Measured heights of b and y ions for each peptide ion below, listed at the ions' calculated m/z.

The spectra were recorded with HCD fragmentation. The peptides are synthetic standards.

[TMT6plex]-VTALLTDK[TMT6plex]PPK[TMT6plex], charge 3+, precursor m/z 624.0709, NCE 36
285.694; 30 = y3(2+)
329.239; 220 = b1
376.276; 310 = y1
430.286; 90 = b2
464.323; 999 = y4(2+)
473.328; 170 = y2
501.323; 160 = b3
521.837; 50 = y5(2+)
570.381; 470 = y3
572.361; 80 = y6(2+)
614.407; 200 = b4
628.903; 80 = y7(2+)
650.916; 310 = b8(2+)
685.445; 60 = y8(2+)
720.963; 70 = y9(2+)
727.492; 140 = b5
771.487; 230 = y10(2+)
828.539; 70 = b6
927.639; 40 = y4
943.566; 420 = b7
1143.714; 90 = y6
1256.798; 40 = y7
1300.824; 30 = b8

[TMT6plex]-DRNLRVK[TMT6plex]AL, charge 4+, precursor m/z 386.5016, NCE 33
132.102; 636 = y1
203.139; 318 = y2
251.153; 613 = b2(2+)
295.514; 272 = b5(3+)
308.174; 409 = b3(2+)
328.536; 23 = b6(3+)
345.197; 659 = b1
364.716; 477 = b4(2+)
400.270; 999 = y8(3+)
408.287; 295 = y5(2+)
442.767; 45 = b5(2+)
447.622; 68 = b7(3+)
464.829; 545 = y6(2+)
471.301; 182 = b8(3+)
492.301; 204 = b6(2+)
521.850; 590 = y7(2+)
560.397; 272 = y3
659.465; 136 = y4

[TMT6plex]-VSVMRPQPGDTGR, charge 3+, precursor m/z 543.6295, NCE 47
175.119; 559 = y1
232.140; 80 = y2
301.648; 20 = y6(2+)
329.239; 240 = b1
333.188; 999 = y3
401.744; 60 = b5(2+)
416.271; 549 = b2
448.215; 40 = y4
450.270; 10 = b6(2+)
492.254; 10 = y9(2+)
505.237; 80 = y5
514.300; 100 = b7(2+)
515.339; 500 = b3
591.337; 30 = b9(2+)
602.289; 400 = y6
646.380; 170 = b4
648.850; 130 = b10(2+)
650.825; 30 = y12(2+)
699.374; 30 = b11(2+)
730.348; 30 = y7
827.401; 290 = y8

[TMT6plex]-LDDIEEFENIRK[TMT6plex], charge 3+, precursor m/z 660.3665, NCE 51
343.254; 120 = b1
376.276; 290 = y1
380.256; 20 = y4(2+)
458.281; 250 = b2
518.311; 10 = y6(2+)
532.377; 10 = y2
573.308; 999 = b3
645.461; 10 = y3
686.392; 210 = b4
759.504; 10 = y4
815.435; 250 = b5
944.477; 140 = b6
1035.615; 20 = y6
1091.546; 20 = b7